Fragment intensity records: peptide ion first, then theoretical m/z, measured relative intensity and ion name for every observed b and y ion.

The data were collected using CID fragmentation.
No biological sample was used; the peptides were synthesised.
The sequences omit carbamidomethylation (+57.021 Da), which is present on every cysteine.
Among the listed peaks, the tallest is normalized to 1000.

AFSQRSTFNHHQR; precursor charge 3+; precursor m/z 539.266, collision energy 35
mz=175.119 int=45 = y1
mz=219.113 int=30 = b2
mz=220.622 int=45 = y3^2
mz=289.151 int=60 = y4^2
mz=303.178 int=90 = y2
mz=339.172 int=15 = b6^2
mz=346.173 int=45 = y5^2
mz=419.707 int=30 = y6^2
mz=434.203 int=15 = b4
mz=440.236 int=299 = y3
mz=463.230 int=60 = b8^2
mz=470.231 int=15 = y7^2
mz=513.747 int=119 = y8^2
mz=520.251 int=45 = b9^2
mz=577.295 int=134 = y4
mz=588.781 int=149 = b10^2
mz=590.305 int=15 = b5
mz=591.797 int=30 = y9^2
mz=655.827 int=119 = y10^2
mz=657.310 int=104 = b11^2
mz=677.337 int=30 = b6
mz=691.338 int=224 = y5
mz=699.343 int=1000 = y11^2
mz=721.340 int=119 = b12^2
mz=772.877 int=75 = y12^2
mz=778.384 int=45 = b7
mz=838.407 int=15 = y6
mz=925.453 int=30 = b8
mz=1039.496 int=75 = b9
mz=1176.554 int=15 = b10

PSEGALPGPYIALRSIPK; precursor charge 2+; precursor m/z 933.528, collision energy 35
mz=314.135 int=20 = b3
mz=371.156 int=30 = b4
mz=442.193 int=50 = b5
mz=555.277 int=160 = b6
mz=600.383 int=20 = y5
mz=652.330 int=20 = b7
mz=656.393 int=60 = y12^2
mz=709.352 int=10 = b8
mz=711.891 int=20 = b14^2
mz=713.467 int=110 = y6
mz=755.407 int=100 = b15^2
mz=776.964 int=120 = y15^2
mz=784.504 int=60 = y7
mz=811.949 int=190 = b16^2
mz=841.485 int=50 = y16^2
mz=860.475 int=50 = b17^2
mz=885.001 int=60 = y17^2
mz=897.588 int=40 = y8
mz=1082.552 int=40 = b11
mz=1153.589 int=20 = b12
mz=1157.704 int=50 = y10
mz=1214.726 int=60 = y11
mz=1266.673 int=10 = b13
mz=1311.778 int=1000 = y12
mz=1422.774 int=20 = b14
mz=1424.862 int=70 = y13
mz=1509.806 int=20 = b15
mz=1552.921 int=10 = y15
mz=1622.890 int=310 = b16

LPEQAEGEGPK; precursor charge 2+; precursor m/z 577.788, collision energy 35
mz=211.144 int=20 = b2
mz=301.187 int=60 = y3
mz=340.187 int=20 = b3
mz=468.245 int=20 = b4
mz=487.251 int=80 = y5
mz=521.246 int=1000 = y10^2
mz=539.282 int=20 = b5
mz=616.294 int=60 = y6
mz=668.325 int=20 = b6
mz=687.331 int=120 = y7
mz=815.389 int=110 = y8
mz=854.389 int=30 = b8
mz=944.432 int=140 = y9
mz=1041.485 int=30 = y10

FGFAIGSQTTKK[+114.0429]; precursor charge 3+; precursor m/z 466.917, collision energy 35
mz=205.097 int=183 = b2
mz=245.653 int=11 = y3^2
mz=261.156 int=86 = y1
mz=296.177 int=54 = y4^2
mz=352.166 int=323 = b3
mz=360.206 int=118 = y5^2
mz=389.251 int=107 = y2
mz=403.722 int=140 = y6^2
mz=423.203 int=946 = b4
mz=432.233 int=1000 = y7^2
mz=488.775 int=602 = y8^2
mz=490.298 int=215 = y3
mz=524.293 int=376 = y9^2
mz=536.287 int=462 = b5
mz=569.798 int=75 = b11^2
mz=591.346 int=398 = y4
mz=593.308 int=118 = b6
mz=597.828 int=570 = y10^2
mz=626.338 int=172 = y11^2
mz=680.340 int=43 = b7
mz=719.405 int=43 = y5
mz=808.399 int=32 = b8
mz=863.458 int=32 = y7

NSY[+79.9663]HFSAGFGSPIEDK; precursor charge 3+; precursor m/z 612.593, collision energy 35
mz=262.140 int=40 = y2
mz=301.163 int=100 = y5^2
mz=344.679 int=40 = y6^2
mz=373.190 int=30 = y7^2
mz=391.182 int=50 = y3
mz=408.639 int=30 = b6^2
mz=444.158 int=70 = b7^2
mz=445.112 int=10 = b3
mz=446.724 int=170 = y8^2
mz=472.669 int=70 = b8^2
mz=475.235 int=120 = y9^2
mz=504.266 int=270 = y4
mz=510.753 int=70 = y10^2
mz=546.203 int=430 = b9^2
mz=554.269 int=60 = y11^2
mz=574.714 int=250 = b10^2
mz=582.171 int=40 = b4
mz=601.319 int=640 = y5
mz=627.804 int=20 = y12^2
mz=688.351 int=260 = y6
mz=696.333 int=30 = y13^2
mz=723.298 int=30 = b13^2
mz=729.239 int=20 = b5
mz=745.373 int=1000 = y7
mz=787.819 int=90 = b14^2
mz=816.271 int=90 = b6
mz=817.848 int=150 = y14^2
mz=845.333 int=90 = b15^2
mz=861.364 int=80 = y15^2
mz=887.308 int=140 = b7
mz=892.441 int=170 = y8
mz=944.330 int=180 = b8
mz=949.463 int=220 = y9
mz=1020.500 int=40 = y10
mz=1091.398 int=40 = b9
mz=1148.420 int=20 = b10
mz=1235.452 int=10 = b11

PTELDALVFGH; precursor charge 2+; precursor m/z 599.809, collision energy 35
mz=199.108 int=90 = b2
mz=213.098 int=80 = y2
mz=328.150 int=220 = b3
mz=360.167 int=200 = y3
mz=379.695 int=10 = y7^2
mz=436.237 int=30 = y8^2
mz=441.234 int=170 = b4
mz=459.235 int=290 = y4
mz=500.759 int=90 = y9^2
mz=551.282 int=60 = y10^2
mz=556.261 int=1000 = b5
mz=572.319 int=430 = y5
mz=627.298 int=90 = b6
mz=643.356 int=680 = y6
mz=740.383 int=150 = b7
mz=758.383 int=410 = y7
mz=839.451 int=120 = b8
mz=871.467 int=240 = y8
mz=986.519 int=50 = b9
mz=1000.510 int=340 = y9
mz=1043.541 int=50 = b10
mz=1101.557 int=100 = y10

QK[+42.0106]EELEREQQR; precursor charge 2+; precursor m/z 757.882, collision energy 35
mz=299.171 int=100 = b2
mz=303.178 int=70 = y2
mz=358.694 int=170 = y5^2
mz=400.195 int=50 = b6^2
mz=428.214 int=130 = b3
mz=431.236 int=660 = y3
mz=478.246 int=30 = b7^2
mz=479.757 int=440 = y7^2
mz=542.767 int=200 = b8^2
mz=544.278 int=900 = y8^2
mz=557.257 int=80 = b4
mz=560.279 int=510 = y4
mz=606.796 int=30 = b9^2
mz=608.799 int=170 = y9^2
mz=670.341 int=260 = b5
mz=693.852 int=360 = y10^2
mz=716.380 int=1000 = y5
mz=799.383 int=150 = b6
mz=845.422 int=20 = y6
mz=955.484 int=170 = b7
mz=958.506 int=320 = y7
mz=1084.527 int=410 = b8
mz=1087.549 int=150 = y8
mz=1212.585 int=100 = b9
mz=1216.592 int=50 = y9
mz=1340.644 int=470 = b10